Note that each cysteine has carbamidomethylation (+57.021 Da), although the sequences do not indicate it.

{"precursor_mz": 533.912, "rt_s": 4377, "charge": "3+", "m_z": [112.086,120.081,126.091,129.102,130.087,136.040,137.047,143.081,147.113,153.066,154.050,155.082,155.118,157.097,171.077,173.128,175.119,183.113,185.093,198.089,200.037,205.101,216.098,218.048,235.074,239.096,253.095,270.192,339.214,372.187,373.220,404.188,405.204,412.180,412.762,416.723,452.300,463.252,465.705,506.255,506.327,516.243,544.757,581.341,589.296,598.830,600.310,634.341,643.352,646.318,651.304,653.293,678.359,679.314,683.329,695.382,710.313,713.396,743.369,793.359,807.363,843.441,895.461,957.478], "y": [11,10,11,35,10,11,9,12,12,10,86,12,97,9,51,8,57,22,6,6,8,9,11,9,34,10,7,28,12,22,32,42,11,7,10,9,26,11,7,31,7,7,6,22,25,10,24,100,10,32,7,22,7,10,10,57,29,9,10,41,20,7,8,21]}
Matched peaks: 175.12 = y1, 405.20 = y3, 506.26 = y4, 653.29 = y5, 710.31 = y6, 807.36 = y7, 404.19 = y7++, 270.19 = b2, 679.31 = b5, 793.36 = b6, 589.30 = y5-CH4SO, 646.32 = y6-CH4SO, 743.37 = y7-CH4SO, 372.19 = y7-CH4SO++, 339.21 = b3-H3PO4, 452.30 = b4-H3PO4, 581.34 = b5-H3PO4, 695.38 = b6-H3PO4, 465.71 = b8-NH3++, 112.09 = imm. R-NH3
Possible peptides: {"RLS(+79.97)IENPGM(+15.99)TTER": 0.99}
Calculated mass: 1598.7124 Da
Share of listed intensity explained: 39%
Backbone bonds with an ion: 8 of 12
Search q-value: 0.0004
Taxon: Caenorhabditis elegans

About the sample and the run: Sample: Caenorhabditis elegans. Recorded for this sample: material: whole animals, neuronal proteins labelled by TurboID; genotype: pan-neuronal pkc-1(A160E) gain of function; pan-neuronal TurboID; time: young adult; extract: streptavidin-enriched proteins, phosphopeptides. The peptides come from proteins digested with trypsin. Fragmentation by HCD; spectra measured on Q Exactive HF.